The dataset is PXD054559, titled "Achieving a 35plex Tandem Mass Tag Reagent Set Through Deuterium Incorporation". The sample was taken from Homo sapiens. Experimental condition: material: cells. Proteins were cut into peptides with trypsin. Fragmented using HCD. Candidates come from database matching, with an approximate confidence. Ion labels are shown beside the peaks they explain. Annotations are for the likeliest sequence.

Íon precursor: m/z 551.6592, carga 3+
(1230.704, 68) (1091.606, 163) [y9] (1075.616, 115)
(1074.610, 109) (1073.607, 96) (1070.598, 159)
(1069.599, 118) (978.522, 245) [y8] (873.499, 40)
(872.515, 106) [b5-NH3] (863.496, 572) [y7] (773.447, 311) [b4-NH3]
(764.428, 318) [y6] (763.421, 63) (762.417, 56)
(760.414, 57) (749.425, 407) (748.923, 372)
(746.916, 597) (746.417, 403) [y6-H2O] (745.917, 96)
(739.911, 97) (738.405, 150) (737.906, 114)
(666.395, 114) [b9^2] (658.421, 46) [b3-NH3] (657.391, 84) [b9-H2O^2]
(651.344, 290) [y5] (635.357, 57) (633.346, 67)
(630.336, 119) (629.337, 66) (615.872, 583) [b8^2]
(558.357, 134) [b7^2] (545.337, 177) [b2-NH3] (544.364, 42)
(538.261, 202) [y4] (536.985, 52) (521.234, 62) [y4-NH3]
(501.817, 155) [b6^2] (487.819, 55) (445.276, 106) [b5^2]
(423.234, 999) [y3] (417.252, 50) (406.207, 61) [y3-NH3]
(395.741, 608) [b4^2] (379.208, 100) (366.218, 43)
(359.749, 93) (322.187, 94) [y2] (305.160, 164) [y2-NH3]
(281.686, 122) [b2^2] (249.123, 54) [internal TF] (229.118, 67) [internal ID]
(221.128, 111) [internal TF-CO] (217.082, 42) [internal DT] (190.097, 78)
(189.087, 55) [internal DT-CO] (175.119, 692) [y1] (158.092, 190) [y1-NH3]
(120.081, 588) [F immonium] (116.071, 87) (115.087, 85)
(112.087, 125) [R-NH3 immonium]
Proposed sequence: [+304.2071]-TRIDVLLDTFR
Assignment confidence: 99%
Next best: none found
Mods: a TMTpro tag on the N-terminus; Formula: C68[13C]7H126N18[15N]2O21; Monoisotopic mass: 1651.9582 Da; Share of listed intensity explained: 68%; Order taken from the database: T1-R2